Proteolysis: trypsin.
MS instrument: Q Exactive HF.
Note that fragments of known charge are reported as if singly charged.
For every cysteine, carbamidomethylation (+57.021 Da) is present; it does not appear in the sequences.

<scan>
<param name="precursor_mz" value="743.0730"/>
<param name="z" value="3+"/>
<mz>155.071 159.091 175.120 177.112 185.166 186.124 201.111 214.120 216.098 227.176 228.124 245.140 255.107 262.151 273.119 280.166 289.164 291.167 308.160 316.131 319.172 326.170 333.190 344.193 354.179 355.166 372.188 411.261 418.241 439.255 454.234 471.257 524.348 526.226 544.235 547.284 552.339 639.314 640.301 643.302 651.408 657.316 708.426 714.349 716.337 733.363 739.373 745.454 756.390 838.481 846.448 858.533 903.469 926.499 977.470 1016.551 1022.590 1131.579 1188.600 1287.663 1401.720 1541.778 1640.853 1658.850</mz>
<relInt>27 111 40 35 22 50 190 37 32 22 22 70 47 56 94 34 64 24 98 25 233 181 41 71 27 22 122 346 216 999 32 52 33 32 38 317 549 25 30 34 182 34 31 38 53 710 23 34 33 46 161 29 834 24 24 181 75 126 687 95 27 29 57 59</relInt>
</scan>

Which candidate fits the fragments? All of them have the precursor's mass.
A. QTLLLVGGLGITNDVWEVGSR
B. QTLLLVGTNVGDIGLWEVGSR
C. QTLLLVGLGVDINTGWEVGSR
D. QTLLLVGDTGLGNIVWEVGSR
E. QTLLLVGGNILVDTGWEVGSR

Choice B (QTLLLVGTNVGDIGLWEVGSR). Matched b and y ion counts: 7 for A, 14 for B, 7 for C, 7 for D and 7 for E.

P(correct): 99%
Peak assignments: y1 at 175.120 | y2 at 262.151 | y3 at 319.172 | y4 at 418.241 | y5 at 547.284 | y6 at 733.363 | y7 at 846.448 | y8 at 903.469 | y9 at 1016.551 | y10 at 1131.579 | y11 at 1188.600 | y12 at 1287.663 | y13 at 1401.720 | y16 at 1658.850 | y4-NH3(2+) at 201.111 | y6-NH3 at 716.337 | y15-H2O at 1541.778 | y16-H2O at 1640.853 | b3-NH3 at 326.170 | b4-NH3 at 439.255 | b5-NH3 at 552.339 | b6-NH3 at 651.408 | b7-NH3 at 708.426 | b10-NH3 at 1022.590 | internal-NV-CO at 186.124 | internal-NV at 214.120 | internal-TN at 216.098 | internal-LL at 227.176 | internal-GTN-H2O at 255.107 | internal-GTN at 273.119 | internal-WE at 316.131 | internal-VGTN at 372.188 | imm W at 159.091